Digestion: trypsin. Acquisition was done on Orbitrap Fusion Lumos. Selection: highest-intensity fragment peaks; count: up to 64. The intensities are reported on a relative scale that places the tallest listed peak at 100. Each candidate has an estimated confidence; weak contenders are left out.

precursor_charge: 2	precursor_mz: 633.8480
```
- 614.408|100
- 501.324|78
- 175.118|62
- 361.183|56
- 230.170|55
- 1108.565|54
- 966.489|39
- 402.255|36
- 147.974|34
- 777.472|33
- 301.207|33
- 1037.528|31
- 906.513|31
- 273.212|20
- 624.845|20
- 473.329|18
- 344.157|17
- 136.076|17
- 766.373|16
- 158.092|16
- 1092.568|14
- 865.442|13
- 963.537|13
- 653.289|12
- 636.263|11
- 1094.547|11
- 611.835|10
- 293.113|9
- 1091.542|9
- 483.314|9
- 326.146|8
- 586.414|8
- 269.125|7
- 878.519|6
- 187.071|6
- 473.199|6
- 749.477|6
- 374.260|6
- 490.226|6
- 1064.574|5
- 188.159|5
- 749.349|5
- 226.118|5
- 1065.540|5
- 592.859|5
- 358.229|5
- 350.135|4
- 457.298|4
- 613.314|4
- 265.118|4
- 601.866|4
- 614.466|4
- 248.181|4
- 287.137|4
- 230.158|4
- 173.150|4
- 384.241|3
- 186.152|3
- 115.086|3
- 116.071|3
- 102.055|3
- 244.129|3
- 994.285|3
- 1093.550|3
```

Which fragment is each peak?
{"175.118": "y1 +R", "361.183": "y3 +GE", "490.226": "y4 +Q[Deamidated]", "653.289": "y5 +Y", "766.373": "y6 +L", "865.442": "y7 +V", "966.489": "y8 +T", "301.207": "b1 +[TMT6plex]-A", "402.255": "b2 +T", "501.324": "b3 +V", "614.408": "b4 +L", "777.472": "b5 +Y", "906.513": "b6 +Q[Deamidated]", "963.537": "b7 +G", "1092.568": "b8 +E", "158.092": "y1-NH3", "287.137": "y2-NH3", "344.157": "y3-NH3", "473.199": "y4-NH3", "636.263": "y5-NH3", "749.349": "y6-NH3", "384.241": "b2-H2O", "483.314": "b3-H2O", "273.212": "a1", "374.260": "a2", "473.329": "a3", "586.414": "a4", "749.477": "a5", "878.519": "a6", "624.845": "precursor-H2O^2", "187.071": "internal Q[Deamidated]G", "265.118": "internal YQ[Deamidated]-CO", "293.113": "internal YQ[Deamidated]", "350.135": "internal YQ[Deamidated]G", "102.055": "E immonium", "136.076": "Y immonium", "230.170": "whole tag"}

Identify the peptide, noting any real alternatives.
  [TMT6plex]-ATVLYQ[Deamidated]GER 99%